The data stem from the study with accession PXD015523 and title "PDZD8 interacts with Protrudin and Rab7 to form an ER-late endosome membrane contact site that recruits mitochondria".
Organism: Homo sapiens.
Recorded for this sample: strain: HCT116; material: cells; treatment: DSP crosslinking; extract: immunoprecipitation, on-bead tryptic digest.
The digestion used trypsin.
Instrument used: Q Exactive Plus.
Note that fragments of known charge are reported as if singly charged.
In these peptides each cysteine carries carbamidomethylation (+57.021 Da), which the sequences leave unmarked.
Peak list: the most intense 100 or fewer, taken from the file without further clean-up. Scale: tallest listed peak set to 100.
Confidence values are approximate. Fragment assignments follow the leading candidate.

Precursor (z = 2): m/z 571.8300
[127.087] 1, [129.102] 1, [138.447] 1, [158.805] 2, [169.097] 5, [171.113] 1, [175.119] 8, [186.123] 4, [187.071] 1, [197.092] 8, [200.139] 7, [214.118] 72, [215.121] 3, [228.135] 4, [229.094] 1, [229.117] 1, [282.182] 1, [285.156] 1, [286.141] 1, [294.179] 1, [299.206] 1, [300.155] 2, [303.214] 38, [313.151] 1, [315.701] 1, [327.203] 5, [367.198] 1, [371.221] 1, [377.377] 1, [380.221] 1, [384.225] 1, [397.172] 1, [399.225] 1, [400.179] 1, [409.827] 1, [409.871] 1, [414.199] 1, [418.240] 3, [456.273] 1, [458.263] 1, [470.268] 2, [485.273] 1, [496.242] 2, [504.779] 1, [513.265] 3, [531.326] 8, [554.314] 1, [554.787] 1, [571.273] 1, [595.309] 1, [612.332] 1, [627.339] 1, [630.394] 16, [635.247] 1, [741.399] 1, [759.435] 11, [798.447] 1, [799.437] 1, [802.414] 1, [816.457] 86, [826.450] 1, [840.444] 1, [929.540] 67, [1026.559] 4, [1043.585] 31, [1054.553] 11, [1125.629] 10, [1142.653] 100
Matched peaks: 1142.653 parent, 816.457 y7, 214.118 b2, 929.540 y8, 303.214 y2, 1043.585 y9, 630.394 y5, 759.435 y6, 531.326 y4, 197.092 b2-17, 175.119 y1, 200.139 int NI-28, 327.203 b3, 186.123 a2, 1026.559 y9-17, 228.135 int NI, 513.265 b5, 215.121 b2 iso1, 418.240 y3, 300.155 int IGE, 496.242 b5-17, 367.198 b4-17, 384.225 b4, 285.156 int NIG, 612.332 b6, 840.444 b8, 286.141 int GEV, 595.309 b6-17, 315.701 y5^2, 414.199 int NIGE, 171.113 int IG, 299.206 a3, 799.437 y7-17, 399.225 int IGEV, 485.273 a5, 456.273 y8-18^2, 229.117 int EV, 380.221 y6^2, 798.447 y7-18, 187.071 int GE
Best match: VNIGEVLDKR (0.99)
Modified residues: none
Elemental formula: C49H87N15O16
Monoisotopic mass: 1141.6455 Da
Bond coverage: 9 of 9
Species: Homo sapiens
Residues whose order the peaks leave open: none